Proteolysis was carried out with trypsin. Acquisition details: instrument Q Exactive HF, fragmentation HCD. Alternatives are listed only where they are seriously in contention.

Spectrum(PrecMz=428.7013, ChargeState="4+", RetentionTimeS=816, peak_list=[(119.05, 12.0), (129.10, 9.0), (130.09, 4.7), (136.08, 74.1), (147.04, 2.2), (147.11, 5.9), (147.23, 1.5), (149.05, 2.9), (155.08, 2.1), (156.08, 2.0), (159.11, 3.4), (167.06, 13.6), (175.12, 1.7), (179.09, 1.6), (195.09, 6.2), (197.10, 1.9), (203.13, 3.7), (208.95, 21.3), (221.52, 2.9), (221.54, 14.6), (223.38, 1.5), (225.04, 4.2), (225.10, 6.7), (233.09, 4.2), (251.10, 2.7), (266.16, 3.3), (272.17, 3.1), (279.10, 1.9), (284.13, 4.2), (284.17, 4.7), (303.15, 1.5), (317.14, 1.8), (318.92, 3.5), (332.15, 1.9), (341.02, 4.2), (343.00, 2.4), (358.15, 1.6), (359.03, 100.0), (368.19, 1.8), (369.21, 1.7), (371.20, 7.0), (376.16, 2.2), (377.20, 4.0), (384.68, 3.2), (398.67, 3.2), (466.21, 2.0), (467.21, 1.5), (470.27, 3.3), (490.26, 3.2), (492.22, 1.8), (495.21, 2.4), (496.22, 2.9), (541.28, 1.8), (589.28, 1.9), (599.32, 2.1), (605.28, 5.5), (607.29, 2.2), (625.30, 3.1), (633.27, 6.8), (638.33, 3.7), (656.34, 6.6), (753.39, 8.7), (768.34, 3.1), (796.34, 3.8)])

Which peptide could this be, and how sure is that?
1. YDSVHGHYPGEVSHK 0.99

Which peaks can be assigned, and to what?
ion	m/z
y_1-18	129.10
y_1-17	130.09
immonium Y	136.08
y_1	147.11
a_2	251.10
y_2-18	266.16
b_2	279.10
int. PGE	284.13
y_2	284.17
int. HGH	332.15
int. GHY	358.15
y_7-18^2	368.19
y_3	371.20
y_7^2	377.20
b_7^2	398.67
y_4	470.27
y_5	599.32
int. PGEVSH	607.29
y_6-18	638.33
y_6	656.34
y_7	753.39
a_7	768.34
b_7	796.34

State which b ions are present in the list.
b2 and b7.

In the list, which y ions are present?
y1, y2, y3, y4, y5, y6 and y7.